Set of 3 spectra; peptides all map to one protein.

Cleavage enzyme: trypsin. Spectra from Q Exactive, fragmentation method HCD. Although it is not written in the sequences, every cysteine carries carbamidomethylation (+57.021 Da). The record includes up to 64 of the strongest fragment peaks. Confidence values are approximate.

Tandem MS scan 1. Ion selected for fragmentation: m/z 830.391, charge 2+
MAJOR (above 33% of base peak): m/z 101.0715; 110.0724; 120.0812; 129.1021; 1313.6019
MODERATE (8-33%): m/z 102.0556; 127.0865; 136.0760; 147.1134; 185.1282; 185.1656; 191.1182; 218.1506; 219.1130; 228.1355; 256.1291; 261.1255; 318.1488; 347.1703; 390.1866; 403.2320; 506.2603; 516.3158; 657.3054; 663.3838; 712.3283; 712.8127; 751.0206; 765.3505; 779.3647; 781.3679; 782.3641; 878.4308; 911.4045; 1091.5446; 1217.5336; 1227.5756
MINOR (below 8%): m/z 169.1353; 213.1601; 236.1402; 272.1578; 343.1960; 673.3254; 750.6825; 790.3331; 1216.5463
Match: FAQPGTFEFEYASR[+10.0083] 99%
Assignments:
| m/z | ion |
|---|---|
| 101.0715 | immonium Q |
| 102.0556 | immonium E |
| 120.0812 | immonium F |
| 136.0760 | immonium Y |
| 185.1282 | y1 |
| 191.1182 | a2 |
| 219.1130 | b2 |
| 256.1291 | internal-PGT |
| 272.1578 | y2 |
| 343.1960 | y3 |
| 347.1703 | b3 |
| 506.2603 | y4 |
| 657.3054 | y11(2+) |
| 712.3283 | y12-18(2+) |
| 712.8127 | y12-17(2+) |
| 765.3505 | y6-17 |
| 782.3641 | y6 |
| 911.4045 | y7 |
| 1216.5463 | y10 |
| 1313.6019 | y11 |

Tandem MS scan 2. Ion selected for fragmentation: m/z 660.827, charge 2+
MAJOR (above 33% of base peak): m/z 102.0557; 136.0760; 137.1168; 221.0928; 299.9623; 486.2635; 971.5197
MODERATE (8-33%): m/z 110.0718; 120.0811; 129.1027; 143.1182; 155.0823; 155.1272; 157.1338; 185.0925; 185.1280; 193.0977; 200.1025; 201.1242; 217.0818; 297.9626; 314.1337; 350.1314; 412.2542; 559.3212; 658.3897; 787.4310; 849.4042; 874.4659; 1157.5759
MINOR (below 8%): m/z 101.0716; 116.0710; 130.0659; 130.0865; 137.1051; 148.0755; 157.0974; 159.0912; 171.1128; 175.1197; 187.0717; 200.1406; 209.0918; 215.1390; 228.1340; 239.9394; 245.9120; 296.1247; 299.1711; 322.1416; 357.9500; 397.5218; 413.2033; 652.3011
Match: YGEPSEVFINR[+10.0083] 99%
Assignments:
| m/z | ion |
|---|---|
| 102.0557 | immonium E |
| 120.0811 | immonium F |
| 136.0760 | immonium Y |
| 157.0974 | internal-PS-28 |
| 185.0925 | internal-PS |
| 185.1280 | y1 |
| 187.0717 | internal-GE |
| 193.0977 | a2 |
| 200.1406 | internal-IN-28 |
| 217.0818 | internal-SE |
| 221.0928 | b2 |
| 228.1340 | internal-IN |
| 296.1247 | internal-EPS-18 |
| 299.1711 | y2 |
| 314.1337 | internal-EPS |
| 322.1416 | a3 |
| 350.1314 | b3 |
| 412.2542 | y3 |
| 413.2033 | internal-PSEV |
| 486.2635 | y8(2+) |
| 559.3212 | y4 |
| 652.3011 | parent-17(2+) |
| 658.3897 | y5 |
| 787.4310 | y6 |
| 874.4659 | y7 |
| 971.5197 | y8 |
| 1157.5759 | y10 |

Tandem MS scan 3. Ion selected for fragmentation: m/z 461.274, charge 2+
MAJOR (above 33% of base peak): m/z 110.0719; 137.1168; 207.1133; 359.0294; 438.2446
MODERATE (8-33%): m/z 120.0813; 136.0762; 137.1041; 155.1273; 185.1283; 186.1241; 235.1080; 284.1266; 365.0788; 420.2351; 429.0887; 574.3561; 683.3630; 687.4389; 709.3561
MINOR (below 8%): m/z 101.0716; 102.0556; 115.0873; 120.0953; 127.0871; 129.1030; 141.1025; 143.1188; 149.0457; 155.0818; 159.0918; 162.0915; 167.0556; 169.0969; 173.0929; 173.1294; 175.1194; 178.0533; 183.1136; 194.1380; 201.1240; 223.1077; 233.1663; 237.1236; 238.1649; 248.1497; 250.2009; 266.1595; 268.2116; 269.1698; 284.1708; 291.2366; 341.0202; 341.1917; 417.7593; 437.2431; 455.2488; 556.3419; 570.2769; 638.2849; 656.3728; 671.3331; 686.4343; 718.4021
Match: SFLK[+8.0142]PGEK[+8.0142] 99%
Assignments:
| m/z | ion |
|---|---|
| 102.0556 | immonium E |
| 120.0813 | immonium F |
| 137.1168 | y1-18 |
| 155.1273 | y1 |
| 207.1133 | a2 |
| 235.1080 | b2 |
| 266.1595 | y2-18 |
| 284.1266 | internal-PGE |
| 284.1708 | y2 |
| 341.1917 | y3 |
| 417.7593 | y7(2+) |
| 420.2351 | y4-18 |
| 438.2446 | y4 |
| 556.3419 | y5-18 |
| 574.3561 | y5 |
| 687.4389 | y6 |

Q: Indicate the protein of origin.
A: Paraspeckle component 1 (PSPC1, Q8WXF1, Homo sapiens).

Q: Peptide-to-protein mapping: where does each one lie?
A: SFLKPGEK (69-76), YGEPSEVFINR (105-115), FAQPGTFEFEYASR (265-278).

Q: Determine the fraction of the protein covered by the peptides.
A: The covered part amounts to 33 of 523 residues (6%).